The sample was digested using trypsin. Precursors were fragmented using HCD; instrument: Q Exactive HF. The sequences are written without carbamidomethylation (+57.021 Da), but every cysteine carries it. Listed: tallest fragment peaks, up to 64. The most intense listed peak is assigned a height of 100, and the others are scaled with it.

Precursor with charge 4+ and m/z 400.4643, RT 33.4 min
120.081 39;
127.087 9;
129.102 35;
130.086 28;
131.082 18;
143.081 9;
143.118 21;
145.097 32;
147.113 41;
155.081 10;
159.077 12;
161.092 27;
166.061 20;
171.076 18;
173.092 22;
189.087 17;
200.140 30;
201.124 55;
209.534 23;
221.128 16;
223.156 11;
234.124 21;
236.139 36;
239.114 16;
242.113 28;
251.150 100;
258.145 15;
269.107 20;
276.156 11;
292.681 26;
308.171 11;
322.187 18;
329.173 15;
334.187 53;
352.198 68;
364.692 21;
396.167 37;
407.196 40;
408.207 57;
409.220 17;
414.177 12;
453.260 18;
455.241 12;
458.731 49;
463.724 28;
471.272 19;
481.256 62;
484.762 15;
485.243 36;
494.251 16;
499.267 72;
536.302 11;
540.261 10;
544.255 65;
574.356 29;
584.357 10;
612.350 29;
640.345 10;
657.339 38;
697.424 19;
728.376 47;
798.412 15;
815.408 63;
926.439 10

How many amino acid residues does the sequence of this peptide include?
It has 14 residues.

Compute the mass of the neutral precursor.
Take the m/z, subtract 1.00728, multiply what remains by 4, and you get 1597.828 Da.

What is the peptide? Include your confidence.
{"IHTFIATSALHMEK": "99%"}

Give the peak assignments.
immonium F (120.081), y1-H2O (129.102), y1-NH3 (130.086), int. SA-CO (131.082), int. AT-CO (145.097), y1 (147.113), int. AT-H2O (155.081), int. SA (159.077), int. TS-CO (161.092), int. TS-H2O (171.076), int. AT (173.092), int. TS (189.087), a2 (223.156), int. HT (239.114), b2 (251.150), y2-H2O (258.145), int. HM (269.107), y2 (276.156), int. ALH (322.187), y5++ (329.173), b3-H2O (334.187), b3 (352.198), y6++ (364.692), y3 (407.196), y7++ (408.207), int. SALH (409.220), y8++ (458.731), a4 (471.272), b4-H2O (481.256), y9-H2O++ (485.243), y9++ (494.251), b4 (499.267), y4 (544.255), a5 (584.357), b5 (612.350), y5 (657.339), y6 (728.376), y7 (815.408)

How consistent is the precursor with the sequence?
Calculated m/z: 400.4644; error: -0.3 ppm.